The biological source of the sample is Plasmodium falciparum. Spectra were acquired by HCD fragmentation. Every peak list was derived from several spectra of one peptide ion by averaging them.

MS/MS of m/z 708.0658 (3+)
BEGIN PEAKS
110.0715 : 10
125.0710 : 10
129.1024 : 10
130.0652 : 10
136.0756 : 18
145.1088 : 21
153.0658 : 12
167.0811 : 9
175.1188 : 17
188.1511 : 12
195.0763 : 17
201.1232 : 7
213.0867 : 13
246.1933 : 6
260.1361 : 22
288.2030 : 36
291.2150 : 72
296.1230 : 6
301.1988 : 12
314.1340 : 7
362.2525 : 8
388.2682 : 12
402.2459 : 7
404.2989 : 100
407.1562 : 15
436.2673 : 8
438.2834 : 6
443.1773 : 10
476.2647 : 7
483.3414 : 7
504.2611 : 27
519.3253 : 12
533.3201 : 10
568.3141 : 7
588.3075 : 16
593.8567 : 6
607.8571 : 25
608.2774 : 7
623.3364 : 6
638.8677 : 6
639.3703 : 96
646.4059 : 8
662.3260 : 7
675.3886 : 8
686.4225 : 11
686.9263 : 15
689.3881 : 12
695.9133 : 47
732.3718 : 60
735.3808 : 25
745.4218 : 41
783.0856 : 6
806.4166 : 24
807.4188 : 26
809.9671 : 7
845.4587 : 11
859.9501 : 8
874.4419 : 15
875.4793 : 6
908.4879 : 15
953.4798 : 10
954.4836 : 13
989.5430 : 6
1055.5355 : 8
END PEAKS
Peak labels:
| m/z | ion |
|---|---|
| 136.0756 | immonium Y |
| 145.1088 | cleaved tag |
| 260.1361 | b_1 |
| 291.2150 | y_1 |
| 404.2989 | y_2 |
| 436.2673 | int. K[iTRAQ4plex]Y |
| 476.2647 | a_3 |
| 483.3414 | int. IPK[iTRAQ4plex] |
| 504.2611 | b_3 |
| 519.3253 | y_3 |
| 533.3201 | int. PK[iTRAQ4plex]Y |
| 607.8571 | b_8^2 |
| 639.3703 | y_8^2 |
| 646.4059 | int. IPK[iTRAQ4plex]Y |
| 689.3881 | b_9^2 |
| 695.9133 | y_9^2 |
| 732.3718 | b_5 |
| 745.4218 | y_5 |
| 809.9671 | y_11^2 |
| 845.4587 | b_6 |
| 859.9501 | b_12^2 |
| 874.4419 | int. PK[iTRAQ4plex]YPED |
| 908.4879 | y_6 |
Suggested sequence: [iTRAQ4plex]-DIMLDIPK[iTRAQ4plex]YPEDLK[iTRAQ4plex] - 99%
PTMs: an iTRAQ 4-plex tag on the N-terminus, an iTRAQ 4-plex tag on K8 and an iTRAQ 4-plex tag on K14; Formula: C89[13C]9H160N19[15N]3O27S; Explained intensity: 58%; Residues the ladder does not order: I2-M3, L4-D5, P7-K8, P10-E11